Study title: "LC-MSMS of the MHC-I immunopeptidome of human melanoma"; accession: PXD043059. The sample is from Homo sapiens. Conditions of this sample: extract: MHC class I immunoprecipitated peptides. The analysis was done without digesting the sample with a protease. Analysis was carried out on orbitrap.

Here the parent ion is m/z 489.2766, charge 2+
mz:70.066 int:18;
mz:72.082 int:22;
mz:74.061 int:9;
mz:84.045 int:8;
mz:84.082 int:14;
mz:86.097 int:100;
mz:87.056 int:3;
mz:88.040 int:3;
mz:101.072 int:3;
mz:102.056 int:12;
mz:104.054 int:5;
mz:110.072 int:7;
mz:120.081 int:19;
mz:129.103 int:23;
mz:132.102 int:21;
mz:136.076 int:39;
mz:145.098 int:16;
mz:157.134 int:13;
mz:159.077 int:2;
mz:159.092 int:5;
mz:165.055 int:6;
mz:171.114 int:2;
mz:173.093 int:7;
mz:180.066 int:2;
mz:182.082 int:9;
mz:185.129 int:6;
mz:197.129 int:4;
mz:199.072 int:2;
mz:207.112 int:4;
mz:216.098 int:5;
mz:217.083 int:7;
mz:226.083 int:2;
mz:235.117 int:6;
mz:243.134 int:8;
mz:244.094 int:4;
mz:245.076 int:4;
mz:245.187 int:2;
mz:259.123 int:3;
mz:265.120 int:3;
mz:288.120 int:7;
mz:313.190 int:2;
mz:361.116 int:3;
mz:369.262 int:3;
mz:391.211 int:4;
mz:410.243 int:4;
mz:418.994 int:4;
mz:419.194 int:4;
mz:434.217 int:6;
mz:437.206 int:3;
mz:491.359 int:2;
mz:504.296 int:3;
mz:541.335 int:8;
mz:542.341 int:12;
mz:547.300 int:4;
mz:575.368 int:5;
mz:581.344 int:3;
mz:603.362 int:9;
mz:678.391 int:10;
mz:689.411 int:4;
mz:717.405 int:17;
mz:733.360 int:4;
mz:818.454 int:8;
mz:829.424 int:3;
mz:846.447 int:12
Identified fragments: 132.102 is y1 +L, 245.187 is y2 +L, 581.344 is y5 +HAQ, 678.391 is y6 +P, 185.129 is b2 +LA, 733.360 is b7, 846.447 is b8 +L, 829.424 is b8-NH3, 157.134 is a2, 818.454 is a8, 313.190 is int AQL, 434.217 is int PHAQ, 547.300 is int PHAQL, 70.066 is imm. P, 84.045 is imm. Q-NH3, 86.097 is imm. L/I, 88.040 is imm. D, 101.072 is imm. Q, 110.072 is imm. H
Candidates, best first:
* LADPHAQLL | 0.85
Monoisotopic mass: 976.5342 Da
Intensity explained: 41%
Bond coverage: 5 of 8
Source protein: Four-jointed box protein 1 (FJX1, Q86VR8)
Residues: 405-413
Neutral mass: 976.539 Da
Residues whose order the peaks leave open: L1-A2, H5-Q7
Likely interfering peptide: YARLVNEL, 2+, precursor 489.27. Ions: 391.211 is b3, 504.296 is b4, 603.362 is b5, 717.405 is b6